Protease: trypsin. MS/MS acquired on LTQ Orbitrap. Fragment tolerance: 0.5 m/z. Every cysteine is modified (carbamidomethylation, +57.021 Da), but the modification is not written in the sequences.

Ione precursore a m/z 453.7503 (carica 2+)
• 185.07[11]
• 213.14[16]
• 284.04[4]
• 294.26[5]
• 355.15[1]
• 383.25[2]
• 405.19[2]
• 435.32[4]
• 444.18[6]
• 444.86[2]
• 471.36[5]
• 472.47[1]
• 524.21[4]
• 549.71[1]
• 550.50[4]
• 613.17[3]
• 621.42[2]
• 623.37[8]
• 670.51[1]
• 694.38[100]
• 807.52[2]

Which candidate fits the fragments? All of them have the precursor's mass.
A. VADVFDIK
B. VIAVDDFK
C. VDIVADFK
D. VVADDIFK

Answer: B, VIAVDDFK. How many b and y ions match? 2 for A, 9 for B, 3 for C and 4 for D.

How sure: 99%
Identified fragments:
294.26 → y2
524.21 → y4
623.37 → y5
694.38 → y6
807.52 → y7
213.14 → b2
284.04 → b3
383.25 → b4
613.17 → b6
185.07 → a2
444.86 → precursor-H2O²⁺